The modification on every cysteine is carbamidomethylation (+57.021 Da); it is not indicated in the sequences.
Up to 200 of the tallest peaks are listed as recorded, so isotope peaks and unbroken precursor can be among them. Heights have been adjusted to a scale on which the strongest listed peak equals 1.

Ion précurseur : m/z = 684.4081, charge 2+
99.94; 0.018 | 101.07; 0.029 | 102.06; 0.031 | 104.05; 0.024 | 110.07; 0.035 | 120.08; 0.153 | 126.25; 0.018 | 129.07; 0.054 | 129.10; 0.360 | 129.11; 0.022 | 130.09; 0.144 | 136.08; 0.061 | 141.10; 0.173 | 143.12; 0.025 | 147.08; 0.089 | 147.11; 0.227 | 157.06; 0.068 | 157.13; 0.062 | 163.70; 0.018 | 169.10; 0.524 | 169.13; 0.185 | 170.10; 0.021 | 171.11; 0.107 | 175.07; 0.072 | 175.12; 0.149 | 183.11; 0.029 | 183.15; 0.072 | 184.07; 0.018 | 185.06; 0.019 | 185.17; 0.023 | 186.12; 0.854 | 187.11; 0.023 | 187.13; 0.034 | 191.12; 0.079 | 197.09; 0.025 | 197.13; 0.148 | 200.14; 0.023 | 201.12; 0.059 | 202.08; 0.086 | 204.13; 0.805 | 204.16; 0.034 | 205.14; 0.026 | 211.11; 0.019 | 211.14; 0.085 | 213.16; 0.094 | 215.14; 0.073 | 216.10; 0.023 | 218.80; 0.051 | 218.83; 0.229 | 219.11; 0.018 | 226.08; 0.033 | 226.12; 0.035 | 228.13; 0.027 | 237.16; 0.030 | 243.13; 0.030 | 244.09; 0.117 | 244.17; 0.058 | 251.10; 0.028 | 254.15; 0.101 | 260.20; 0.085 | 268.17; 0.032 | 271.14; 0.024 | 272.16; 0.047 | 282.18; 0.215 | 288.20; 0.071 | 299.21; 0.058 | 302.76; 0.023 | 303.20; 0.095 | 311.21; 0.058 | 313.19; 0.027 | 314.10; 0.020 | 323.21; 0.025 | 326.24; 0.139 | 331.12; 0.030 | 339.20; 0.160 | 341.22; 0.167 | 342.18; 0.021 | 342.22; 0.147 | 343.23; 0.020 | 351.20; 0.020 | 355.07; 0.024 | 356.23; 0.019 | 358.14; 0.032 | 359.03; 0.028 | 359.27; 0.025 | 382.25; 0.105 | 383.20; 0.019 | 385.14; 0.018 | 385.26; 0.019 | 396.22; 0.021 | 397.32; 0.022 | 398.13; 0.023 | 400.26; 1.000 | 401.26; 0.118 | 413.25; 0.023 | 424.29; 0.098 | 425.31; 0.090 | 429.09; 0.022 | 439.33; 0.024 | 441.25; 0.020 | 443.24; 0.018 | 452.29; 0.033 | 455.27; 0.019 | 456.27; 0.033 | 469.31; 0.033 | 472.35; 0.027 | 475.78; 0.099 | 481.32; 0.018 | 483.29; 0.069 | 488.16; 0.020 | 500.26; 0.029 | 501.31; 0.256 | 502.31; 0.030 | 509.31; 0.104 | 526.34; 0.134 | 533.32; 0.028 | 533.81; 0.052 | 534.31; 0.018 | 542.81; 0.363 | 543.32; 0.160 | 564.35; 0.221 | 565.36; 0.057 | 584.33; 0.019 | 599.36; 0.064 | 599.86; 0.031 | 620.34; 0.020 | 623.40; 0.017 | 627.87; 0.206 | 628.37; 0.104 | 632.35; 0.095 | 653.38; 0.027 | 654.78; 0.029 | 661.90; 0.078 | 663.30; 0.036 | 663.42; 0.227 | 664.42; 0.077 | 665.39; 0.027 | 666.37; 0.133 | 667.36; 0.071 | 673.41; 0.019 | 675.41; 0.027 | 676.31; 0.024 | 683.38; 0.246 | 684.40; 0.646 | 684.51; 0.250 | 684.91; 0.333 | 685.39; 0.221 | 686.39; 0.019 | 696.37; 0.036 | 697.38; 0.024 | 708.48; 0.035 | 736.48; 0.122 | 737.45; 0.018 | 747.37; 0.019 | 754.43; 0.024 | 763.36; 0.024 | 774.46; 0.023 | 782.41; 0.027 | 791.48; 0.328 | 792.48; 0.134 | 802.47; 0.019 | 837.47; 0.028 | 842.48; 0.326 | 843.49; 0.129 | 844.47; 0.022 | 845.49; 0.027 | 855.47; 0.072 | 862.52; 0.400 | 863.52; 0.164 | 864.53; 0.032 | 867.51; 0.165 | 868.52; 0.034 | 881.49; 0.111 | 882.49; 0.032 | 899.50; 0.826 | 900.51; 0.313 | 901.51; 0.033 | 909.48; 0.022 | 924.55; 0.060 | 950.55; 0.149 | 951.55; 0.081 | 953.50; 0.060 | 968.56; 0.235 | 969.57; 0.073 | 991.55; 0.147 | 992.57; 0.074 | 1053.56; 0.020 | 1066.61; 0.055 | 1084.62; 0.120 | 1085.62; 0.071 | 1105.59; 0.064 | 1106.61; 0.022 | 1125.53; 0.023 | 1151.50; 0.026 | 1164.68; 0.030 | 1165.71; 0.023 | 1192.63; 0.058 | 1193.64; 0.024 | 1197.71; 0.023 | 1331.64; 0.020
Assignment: unknown
Precursor neutral mass: 1366.802 Da

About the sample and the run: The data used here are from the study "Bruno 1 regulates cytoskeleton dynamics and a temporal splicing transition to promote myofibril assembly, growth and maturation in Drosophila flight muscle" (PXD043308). The sample is from Drosophila melanogaster. Experimental condition: material: flight muscle. Cleaved with trypsin. Fragmentation was carried out by HCD, with Q Exactive HF as the instrument.